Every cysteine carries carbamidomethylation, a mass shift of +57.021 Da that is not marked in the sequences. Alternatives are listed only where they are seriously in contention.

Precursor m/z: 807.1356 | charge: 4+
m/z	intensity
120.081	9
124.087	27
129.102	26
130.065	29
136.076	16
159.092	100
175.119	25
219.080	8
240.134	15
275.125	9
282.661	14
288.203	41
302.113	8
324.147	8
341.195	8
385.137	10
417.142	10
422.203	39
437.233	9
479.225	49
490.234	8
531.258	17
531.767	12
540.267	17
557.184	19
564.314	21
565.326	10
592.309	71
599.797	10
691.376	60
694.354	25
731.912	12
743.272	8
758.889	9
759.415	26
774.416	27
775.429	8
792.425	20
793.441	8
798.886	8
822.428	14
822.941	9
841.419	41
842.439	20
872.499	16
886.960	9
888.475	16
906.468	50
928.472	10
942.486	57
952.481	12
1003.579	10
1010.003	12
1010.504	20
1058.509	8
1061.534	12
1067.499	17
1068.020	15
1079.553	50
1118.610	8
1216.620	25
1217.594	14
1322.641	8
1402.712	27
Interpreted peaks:
m/z 175.12: y_1 +R
m/z 288.20: y_2 +L
m/z 694.35: y_5 +YNE
m/z 841.42: y_6 +F
m/z 540.27: y_8 2+ +HT
m/z 822.43: y_12 2+
m/z 1067.50: y_16 2+
m/z 422.20: b_3 +(+42.01)-IEH
m/z 479.23: b_4 +G
m/z 592.31: b_5 +I
m/z 691.38: b_6 +V
m/z 792.43: b_7 +T
m/z 906.47: b_8 +N
m/z 531.26: y_8-H2O 2+
m/z 599.80: y_9-H2O 2+
m/z 774.42: b_7-H2O
m/z 564.31: a_5
m/z 275.13: internal HH
m/z 302.11: internal WD
m/z 324.15: internal WH
m/z 417.14: internal WDD
m/z 437.23: internal IWH
m/z 565.33: internal KIWH
m/z 120.08: immonium F
m/z 136.08: immonium Y
m/z 159.09: immonium W
Best hit: (+42.01)-IEHGIVTNWDDMEKIWHHTFYNELR (firm, 99%)
Chemical formula: C147H209N39O42S; Calculated mass: 3224.5138 Da; Precursor error: -0.2 ppm; Intensity explained: 54%; Measured neutral mass: 3224.513 Da; Order taken from the database: I1-H3, D10-E13, K14-H17, H18-T19, Y21-E23

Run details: The sample was sourced from Homo sapiens. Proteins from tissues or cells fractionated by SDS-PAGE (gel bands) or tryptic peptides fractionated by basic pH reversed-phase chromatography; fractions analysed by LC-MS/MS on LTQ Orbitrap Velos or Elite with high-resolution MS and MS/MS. Conditions of this sample: clinical group: histologically normal; time: fetal; material: gut; extract: basic reversed-phase peptide fractionation; method: basic reversed-phase fractionation, LTQ Orbitrap Elite; fraction: 02. MS/MS fragmentation: HCD.